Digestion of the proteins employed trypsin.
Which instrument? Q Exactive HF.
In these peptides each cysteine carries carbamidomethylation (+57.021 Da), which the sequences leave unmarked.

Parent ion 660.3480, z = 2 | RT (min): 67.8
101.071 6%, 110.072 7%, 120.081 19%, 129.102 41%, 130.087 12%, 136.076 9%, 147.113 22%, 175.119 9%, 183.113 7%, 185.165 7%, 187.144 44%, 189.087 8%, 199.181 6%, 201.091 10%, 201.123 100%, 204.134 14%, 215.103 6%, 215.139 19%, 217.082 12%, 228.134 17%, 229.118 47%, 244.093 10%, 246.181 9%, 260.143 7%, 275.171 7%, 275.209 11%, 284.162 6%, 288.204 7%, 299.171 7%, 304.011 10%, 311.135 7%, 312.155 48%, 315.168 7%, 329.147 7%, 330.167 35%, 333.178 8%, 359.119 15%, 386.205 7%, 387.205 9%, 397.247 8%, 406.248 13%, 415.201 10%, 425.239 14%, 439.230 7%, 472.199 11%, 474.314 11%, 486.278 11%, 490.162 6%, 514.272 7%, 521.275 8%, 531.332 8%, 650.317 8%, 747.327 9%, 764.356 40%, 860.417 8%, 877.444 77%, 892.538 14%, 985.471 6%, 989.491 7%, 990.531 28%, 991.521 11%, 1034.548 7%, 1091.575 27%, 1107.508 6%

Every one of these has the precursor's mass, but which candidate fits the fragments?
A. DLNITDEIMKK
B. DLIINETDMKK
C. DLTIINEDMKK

The answer is C. Match counts for b and y ions: 5 for A, 6 for B and 12 for C.

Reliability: 0.99
Annotated peaks:
- y1 +K, 147.113
- y2 +K, 275.209
- y3 +M, 406.248
- y4 +D, 521.275
- y5 +E, 650.317
- y6 +N, 764.356
- y7 +I, 877.444
- y7(2+), 439.230
- y8 +I, 990.531
- y9 +T, 1091.575
- b2 +DL, 229.118
- b3 +T, 330.167
- y1-H2O, 129.102
- y1-NH3, 130.087
- y6-NH3, 747.327
- y7-NH3, 860.417
- b3-H2O, 312.155
- b4-H2O, 425.239
- a2, 201.123
- int(LT-CO), 187.144
- int(LT), 215.139
- int(IN), 228.134
- int(NE), 244.093
- int(MK), 260.143
- int(NED), 359.119
- int(NEDM), 490.162